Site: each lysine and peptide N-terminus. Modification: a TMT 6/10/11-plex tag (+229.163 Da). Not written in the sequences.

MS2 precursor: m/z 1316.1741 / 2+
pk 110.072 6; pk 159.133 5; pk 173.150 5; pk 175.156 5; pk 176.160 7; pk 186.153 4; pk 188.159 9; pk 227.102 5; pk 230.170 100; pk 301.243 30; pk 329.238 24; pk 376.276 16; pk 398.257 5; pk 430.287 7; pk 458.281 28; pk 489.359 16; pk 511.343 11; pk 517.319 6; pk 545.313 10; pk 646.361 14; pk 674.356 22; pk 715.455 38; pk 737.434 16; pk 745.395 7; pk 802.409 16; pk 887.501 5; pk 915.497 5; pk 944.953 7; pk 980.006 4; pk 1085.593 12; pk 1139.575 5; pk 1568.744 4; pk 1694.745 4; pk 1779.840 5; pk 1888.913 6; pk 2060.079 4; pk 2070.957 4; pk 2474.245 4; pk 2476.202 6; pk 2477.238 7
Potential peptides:
#1 VESEAGLTETWNPNHPELK with a sodium ion in place of a proton (+21.982 Da) (unlocalised), 0.90
Precursor neutral mass: 2630.334 Da
Peak annotations: y(1) +K 376.276, y(2) +L 489.359, y(4) +PE 715.455, b(1) +V 329.238, b(2) +E 458.281, b(3) +S 545.313, b(4) +E 674.356, b(5) +A 745.395, b(6) +G 802.409, b(7) +L 915.497, b(12) 1568.744, b(14) +PN 1779.840, a(1) 301.243, a(2) 430.287, a(3) 517.319, a(4) 646.361, a(7) 887.501, internal PE 227.102, H immonium 110.072, intact tag 230.170

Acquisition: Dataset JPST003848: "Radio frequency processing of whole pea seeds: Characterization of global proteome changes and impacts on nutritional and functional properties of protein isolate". Species of origin: Lathyrus oleraceus subsp. oleraceus. Protein isolate from pea seeds, TMT labelling, fractionation into 8 fractions per plex, LC-MS/MS on Q Exactive. Conditions of this sample: material: seed protein isolate. Proteins were digested with trypsin. Instrument and fragmentation method: Q Exactive, HCD.